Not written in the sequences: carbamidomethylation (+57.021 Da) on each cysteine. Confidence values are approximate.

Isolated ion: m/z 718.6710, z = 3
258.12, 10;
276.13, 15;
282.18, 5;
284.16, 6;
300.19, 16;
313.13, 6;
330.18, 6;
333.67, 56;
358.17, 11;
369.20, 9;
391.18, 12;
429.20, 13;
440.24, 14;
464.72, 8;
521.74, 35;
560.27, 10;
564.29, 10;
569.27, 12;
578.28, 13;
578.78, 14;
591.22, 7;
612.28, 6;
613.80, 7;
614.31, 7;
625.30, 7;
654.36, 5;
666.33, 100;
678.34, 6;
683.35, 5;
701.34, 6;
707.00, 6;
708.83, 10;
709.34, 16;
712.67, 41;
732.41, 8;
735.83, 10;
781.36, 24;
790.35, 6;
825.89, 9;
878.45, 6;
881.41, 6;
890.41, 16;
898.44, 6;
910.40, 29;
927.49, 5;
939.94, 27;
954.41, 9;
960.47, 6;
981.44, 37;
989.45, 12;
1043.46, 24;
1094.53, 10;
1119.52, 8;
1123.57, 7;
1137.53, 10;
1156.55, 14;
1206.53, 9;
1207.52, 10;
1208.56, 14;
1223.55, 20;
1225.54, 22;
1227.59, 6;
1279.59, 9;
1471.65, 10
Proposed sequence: QFVESFHANIAEDPEAHGR (99%)
Formula: C94H136N28O31
Theoretical neutral mass: 2152.9926 Da
Mass error: -0.7 ppm
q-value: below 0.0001
Taxon: Myxococcus xanthus
Precursor neutral mass: 2152.991 Da
Order not shown by the fragments: Q1-F2, S5-F6, H17-R19
Peaks accounted for:
258.12, 10 (b2-H2O);
276.13, 15 (b2);
282.18, 5 (?);
284.16, 6 (?);
300.19, 16 (?);
313.13, 6 (?);
330.18, 6 (?);
333.67, 56 (y6 2+);
358.17, 11 (b3-NH3);
369.20, 9 (y3);
391.18, 12 (y7 2+);
429.20, 13 (b7-H2O 2+);
440.24, 14 (y4);
464.72, 8 (b8-H2O 2+);
521.74, 35 (b9-H2O 2+);
560.27, 10 (?);
564.29, 10 (?);
569.27, 12 (y5);
578.28, 13 (b10-H2O 2+);
578.78, 14 (b10-NH3 2+);
591.22, 7 (?);
612.28, 6 (?);
613.80, 7 (b11-H2O 2+);
614.31, 7 (b11-H2O 2+ isotope);
625.30, 7 (?);
654.36, 5 (?);
666.33, 100 (y6);
678.34, 6 (?);
683.35, 5 (?);
701.34, 6 (?);
707.00, 6 (?);
708.83, 10 (y13 2+);
709.34, 16 (y13 2+ isotope);
712.67, 41 (p-H2O 3+);
732.41, 8 (?);
735.83, 10 (b13-H2O 2+);
781.36, 24 (y7);
790.35, 6 (?);
825.89, 9 (y15 2+);
878.45, 6 (?);
881.41, 6 (y16-H2O 2+);
890.41, 16 (y16 2+);
898.44, 6 (?);
910.40, 29 (y8);
927.49, 5 (?);
939.94, 27 (y17 2+);
954.41, 9 (?);
960.47, 6 (?);
981.44, 37 (y9);
989.45, 12 (?);
1043.46, 24 (b9-NH3);
1094.53, 10 (y10);
1119.52, 8 (?);
1123.57, 7 (?);
1137.53, 10 (?);
1156.55, 14 (b10-NH3);
1206.53, 9 (?);
1207.52, 10 (?);
1208.56, 14 (y11);
1223.55, 20 (?);
1225.54, 22 (?);
1227.59, 6 (b11-NH3);
1279.59, 9 (y12);
1471.65, 10 (b13-NH3)

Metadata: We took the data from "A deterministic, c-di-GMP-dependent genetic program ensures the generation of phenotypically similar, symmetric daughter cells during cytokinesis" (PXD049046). The sample was obtained from Myxococcus xanthus. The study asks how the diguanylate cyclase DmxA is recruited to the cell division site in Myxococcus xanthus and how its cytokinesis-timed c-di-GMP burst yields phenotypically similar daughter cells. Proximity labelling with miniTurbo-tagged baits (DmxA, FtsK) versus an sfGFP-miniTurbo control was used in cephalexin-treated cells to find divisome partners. Conditions of this sample: material: cells; treatment: biotin 100 µM and cephalexin 35 µg/ml; time: 4 h; medium: 1% CTT liquid medium; extract: streptavidin enrichment of biotinylated proteins, on-bead tryptic digest. Digestion of the proteins employed trypsin. These are HCD spectra acquired on Orbitrap Exploris 480.